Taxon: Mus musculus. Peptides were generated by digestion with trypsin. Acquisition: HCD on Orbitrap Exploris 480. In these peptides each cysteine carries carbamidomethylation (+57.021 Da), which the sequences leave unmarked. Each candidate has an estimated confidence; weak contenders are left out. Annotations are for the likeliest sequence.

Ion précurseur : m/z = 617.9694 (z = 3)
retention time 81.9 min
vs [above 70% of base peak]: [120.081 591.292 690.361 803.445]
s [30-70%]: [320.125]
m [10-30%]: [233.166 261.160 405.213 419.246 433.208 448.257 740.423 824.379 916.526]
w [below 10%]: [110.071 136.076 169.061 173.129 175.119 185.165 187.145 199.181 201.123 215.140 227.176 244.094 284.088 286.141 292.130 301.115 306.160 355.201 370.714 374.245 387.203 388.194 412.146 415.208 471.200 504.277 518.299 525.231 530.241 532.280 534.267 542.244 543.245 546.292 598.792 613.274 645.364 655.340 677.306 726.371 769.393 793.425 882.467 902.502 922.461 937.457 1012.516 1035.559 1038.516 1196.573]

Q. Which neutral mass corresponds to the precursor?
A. 1850.886 Da, which is the difference m/z − 1.00728 multiplied by 3.

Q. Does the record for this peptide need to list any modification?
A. No, none.

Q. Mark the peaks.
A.
110.071: Imm-H
120.081: Imm-F
169.061: b2-H2O
284.088: b3-H2O
301.115: int. GDQ
412.146: b4-H2O
415.208: y3
525.231: b5-H2O
530.241: y4
543.245: b5
598.792: y10 2+
655.340: y11 2+
677.306: y5
824.379: y6
937.457: y7
1038.516: y8
1196.573: y10

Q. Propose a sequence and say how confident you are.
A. EGDQLLSATIFFDHMK
Assignment confidence: secure
Probable second peptide in the scan: GDFILVGDLMR [z=2] - y1 175.119, y2 306.160, b3 320.125, y3 419.246, b4 433.208, b5 546.292, y5 591.292, b6 645.364, y6 690.361, y7 803.445, y8 916.526